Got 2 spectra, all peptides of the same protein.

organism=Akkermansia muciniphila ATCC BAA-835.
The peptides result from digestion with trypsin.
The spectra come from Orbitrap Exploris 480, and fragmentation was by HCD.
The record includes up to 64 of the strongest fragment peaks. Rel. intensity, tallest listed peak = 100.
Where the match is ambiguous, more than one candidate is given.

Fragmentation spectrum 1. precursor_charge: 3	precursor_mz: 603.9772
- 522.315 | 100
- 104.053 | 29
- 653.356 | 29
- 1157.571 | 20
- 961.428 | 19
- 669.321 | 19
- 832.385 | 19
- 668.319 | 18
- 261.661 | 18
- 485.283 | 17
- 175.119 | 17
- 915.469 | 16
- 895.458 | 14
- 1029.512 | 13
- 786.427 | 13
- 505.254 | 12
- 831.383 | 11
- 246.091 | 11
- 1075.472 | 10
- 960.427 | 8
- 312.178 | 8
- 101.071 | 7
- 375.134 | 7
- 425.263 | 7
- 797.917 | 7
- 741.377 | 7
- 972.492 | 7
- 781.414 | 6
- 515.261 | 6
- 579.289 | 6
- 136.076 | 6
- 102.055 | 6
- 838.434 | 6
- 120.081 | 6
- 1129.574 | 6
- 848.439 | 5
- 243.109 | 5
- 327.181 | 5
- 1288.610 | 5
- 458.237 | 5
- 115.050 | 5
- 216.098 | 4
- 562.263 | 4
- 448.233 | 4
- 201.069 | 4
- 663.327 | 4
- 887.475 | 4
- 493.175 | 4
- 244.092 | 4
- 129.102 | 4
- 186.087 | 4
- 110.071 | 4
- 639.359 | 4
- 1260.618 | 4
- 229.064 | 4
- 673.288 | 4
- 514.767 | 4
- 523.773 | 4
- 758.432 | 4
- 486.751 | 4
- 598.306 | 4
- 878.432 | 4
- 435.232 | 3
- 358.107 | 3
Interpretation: GGTIRPGFEGGQMPLHR 99%
What each peak is: 101.07 imm. Q, 102.06 imm. E, 104.05 imm. M, 110.07 imm. H, 115.05 b2, 120.08 imm. F, 175.12 y1, 186.09 internal-GQ, 216.10 b3, 243.11 internal-GGQ, 244.09 internal-EGG, 261.66 y4++, 312.18 y2, 327.18 y5++, 425.26 y3, 448.23 y8++, 458.24 b9++, 485.28 b5, 486.75 b10++, 515.26 b11++, 522.32 y4, 579.29 b12++, 598.31 parent-NH3+++, 639.36 b7, 653.36 y5, 663.33 y12++, 741.38 y13++, 758.43 a8, 781.41 y6, 786.43 b8, 797.92 y14++, 838.43 y7, 848.44 y15++, 878.43 y8-NH3, 887.48 a9, 895.46 y8, 915.47 b9, 972.49 b10, 1029.51 b11, 1129.57 a12, 1157.57 b12, 1260.62 a13, 1288.61 b13

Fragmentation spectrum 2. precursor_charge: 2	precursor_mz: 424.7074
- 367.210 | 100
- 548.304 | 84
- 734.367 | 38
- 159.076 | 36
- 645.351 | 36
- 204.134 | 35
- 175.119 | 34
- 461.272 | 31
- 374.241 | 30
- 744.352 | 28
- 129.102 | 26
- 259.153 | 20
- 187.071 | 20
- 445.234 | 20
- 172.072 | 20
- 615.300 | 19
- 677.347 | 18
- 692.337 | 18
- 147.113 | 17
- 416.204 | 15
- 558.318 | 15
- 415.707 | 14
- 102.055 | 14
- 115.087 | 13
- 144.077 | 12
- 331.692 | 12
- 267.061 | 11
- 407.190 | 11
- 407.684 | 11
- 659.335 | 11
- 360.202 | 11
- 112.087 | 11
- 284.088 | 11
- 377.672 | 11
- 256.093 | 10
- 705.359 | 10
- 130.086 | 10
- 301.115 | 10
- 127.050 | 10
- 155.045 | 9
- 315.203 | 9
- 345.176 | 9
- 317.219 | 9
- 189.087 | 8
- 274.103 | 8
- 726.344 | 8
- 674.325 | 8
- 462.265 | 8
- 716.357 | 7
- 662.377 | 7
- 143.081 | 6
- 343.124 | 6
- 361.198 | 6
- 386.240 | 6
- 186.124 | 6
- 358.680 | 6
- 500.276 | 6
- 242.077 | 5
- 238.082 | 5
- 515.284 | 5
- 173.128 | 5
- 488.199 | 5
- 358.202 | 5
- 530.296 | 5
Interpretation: NGESSGLGK 99%
What each peak is: 102.06 imm. E, 129.10 y1-H2O, 130.09 y1-NH3, 144.08 a2, 147.11 y1, 155.05 b2-NH3, 172.07 b2, 186.12 y2-H2O, 204.13 y2, 256.09 internal-GES-H2O, 274.10 internal-GES, 284.09 b3-NH3, 301.12 b3, 317.22 y3, 345.18 internal-SSGL, 358.68 y8-H2O++, 374.24 y4, 415.71 parent-H2O++, 461.27 y5, 530.30 y6-H2O, 548.30 y6, 659.34 y7-H2O, 677.35 y7, 716.36 y8-H2O, 734.37 y8

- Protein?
  Large ribosomal subunit protein uL15 (rplO, B2UQM8).

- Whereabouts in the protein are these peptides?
  NGESSGLGK (22-30), GGTIRPGFEGGQMPLHR (44-60).

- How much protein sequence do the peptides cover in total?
  17% coverage, from 26 of 152 residues.